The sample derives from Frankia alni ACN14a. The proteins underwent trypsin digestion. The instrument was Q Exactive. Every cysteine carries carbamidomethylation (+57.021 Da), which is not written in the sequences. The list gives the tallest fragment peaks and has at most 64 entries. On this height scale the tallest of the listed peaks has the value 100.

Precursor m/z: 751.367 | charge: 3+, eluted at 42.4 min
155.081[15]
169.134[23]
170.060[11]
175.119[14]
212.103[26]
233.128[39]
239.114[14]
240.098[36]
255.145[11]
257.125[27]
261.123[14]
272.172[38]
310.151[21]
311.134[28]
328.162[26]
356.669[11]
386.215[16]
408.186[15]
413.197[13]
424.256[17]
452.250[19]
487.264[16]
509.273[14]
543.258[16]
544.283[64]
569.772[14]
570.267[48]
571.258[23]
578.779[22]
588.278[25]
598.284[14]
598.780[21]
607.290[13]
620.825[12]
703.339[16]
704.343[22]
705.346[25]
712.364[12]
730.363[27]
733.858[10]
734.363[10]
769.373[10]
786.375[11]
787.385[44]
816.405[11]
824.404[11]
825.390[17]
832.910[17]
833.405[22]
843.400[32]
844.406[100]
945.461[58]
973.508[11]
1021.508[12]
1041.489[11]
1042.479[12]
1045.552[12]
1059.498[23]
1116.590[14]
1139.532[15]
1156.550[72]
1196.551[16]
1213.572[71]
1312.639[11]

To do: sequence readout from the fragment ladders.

From precursor m/z 751.367 and charge 3+, the neutral mass comes to 2251.079 Da.

y ladder from the C-terminus, baseline water + proton = 19.018:
y1 175.119: +156.101 = R
y2 272.172: +97.053 = P
y3 386.215: +114.043 = N
y4 487.264: +101.049 = T
y5 544.283: +57.019 = G
y6 730.363: +186.080 = W
y7 787.385: +57.022 = G
y8 844.406: +57.021 = G
y9 945.461: +101.055 = T
y10 1059.498: +114.037 = N
y11 1156.550: +97.052 = P
y12 1213.572: +57.022 = G
y13 1312.639: +99.067 = V
From the last y ion to the whole peptide (MH+): 939.45 = a stretch that the mass alone does not identify

Start at 1.007 (a proton) and follow the b series from the N-terminus:
b2 257.125: +256.118 = perhaps Q + Q
b3 328.162: +71.037 = A
b5 588.278: +260.116 = perhaps L/I + M(+15.99), or P + Y (order unknown)
b7 786.375: +198.097 = perhaps P + T (order unknown)
b8 843.400: +57.025 = G

b 843.400 plus y 1312.639 differs from the neutral mass plus two protons by 97.05 = P

These singly charged ions give only part of the sequence: [gap 256.118]A[gap 260.116][gap 198.097]GPVGPNTGGWGTNPR.

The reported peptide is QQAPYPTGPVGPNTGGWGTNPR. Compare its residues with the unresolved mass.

256.118: QQ, 256.117 by calculation
260.116: PY, 260.116 by calculation
198.097: PT, 198.100 by calculation
Whole peptide: calculated 2251.077 Da, measured 2251.079.

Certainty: 99%
Peak identities: 175.119 y1, 272.172 y2, 386.215 y3, 487.264 y4, 544.283 y5, 730.363 y6, 787.385 y7, 844.406 y8, 945.461 y9, 1059.498 y10, 1156.550 y11, 578.779 y11^2+, 1213.572 y12, 607.290 y12^2+, 1312.639 y13, 705.346 y14^2+, 733.858 y15^2+, 832.910 y17^2+, 257.125 b2, 328.162 b3, 588.278 b5, 786.375 b7, 843.400 b8, 255.145 y2-NH3, 769.373 y7-H2O, 1041.489 y10-H2O, 1042.479 y10-NH3, 1139.532 y11-NH3, 569.772 y11-H2O^2+, 1196.551 y12-NH3, 598.284 y12-H2O^2+, 598.780 y12-NH3^2+, 824.404 y17-NH3^2+, 239.114 b2-H2O, 240.098 b2-NH3, 310.151 b3-H2O, 311.134 b3-NH3, 408.186 b4-NH3, 570.267 b5-H2O, 825.390 b8-H2O, 1021.508 b10-H2O, 155.081 internal GP, 212.103 internal PN, 233.128 internal PY-CO, 261.123 internal PY, 452.250 internal PTGPV, 509.273 internal PTGPVG, 734.363 y15^2+ isotope, 833.405 y17^2+ isotope